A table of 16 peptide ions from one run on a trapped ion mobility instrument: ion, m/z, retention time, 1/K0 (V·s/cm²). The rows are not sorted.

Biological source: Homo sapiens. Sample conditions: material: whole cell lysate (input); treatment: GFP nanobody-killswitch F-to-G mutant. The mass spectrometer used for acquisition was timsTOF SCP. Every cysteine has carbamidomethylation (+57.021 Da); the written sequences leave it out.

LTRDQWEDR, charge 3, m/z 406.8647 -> 1/K0 0.706, RT 14.8 min
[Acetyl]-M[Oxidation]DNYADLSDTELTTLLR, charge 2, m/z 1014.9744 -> 1/K0 1.217, RT 56.4 min
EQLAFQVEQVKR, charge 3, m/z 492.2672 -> 1/K0 0.794, RT 28.8 min
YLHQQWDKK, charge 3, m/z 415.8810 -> 1/K0 0.683, RT 12.8 min
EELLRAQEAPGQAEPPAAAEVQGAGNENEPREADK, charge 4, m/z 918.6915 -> 1/K0 1.100, RT 28.4 min
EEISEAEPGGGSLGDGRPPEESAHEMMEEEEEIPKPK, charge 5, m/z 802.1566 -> 1/K0 1.050, RT 35.6 min
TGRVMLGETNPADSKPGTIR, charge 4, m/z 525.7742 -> 1/K0 0.832, RT 22.7 min
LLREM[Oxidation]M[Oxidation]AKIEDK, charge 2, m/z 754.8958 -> 1/K0 1.040, RT 21.7 min
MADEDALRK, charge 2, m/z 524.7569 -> 1/K0 0.855, RT 13.2 min
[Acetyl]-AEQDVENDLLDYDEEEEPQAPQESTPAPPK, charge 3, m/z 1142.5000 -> 1/K0 1.108, RT 44.6 min
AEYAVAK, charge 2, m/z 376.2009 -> 1/K0 0.725, RT 25.3 min
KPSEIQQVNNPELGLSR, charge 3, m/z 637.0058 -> 1/K0 0.873, RT 27.6 min
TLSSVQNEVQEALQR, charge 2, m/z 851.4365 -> 1/K0 1.094, RT 40.6 min
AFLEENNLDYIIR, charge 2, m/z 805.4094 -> 1/K0 1.077, RT 47.2 min
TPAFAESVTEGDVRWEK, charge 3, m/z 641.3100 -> 1/K0 0.931, RT 35.4 min
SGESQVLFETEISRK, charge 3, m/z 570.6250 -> 1/K0 0.832, RT 31.9 min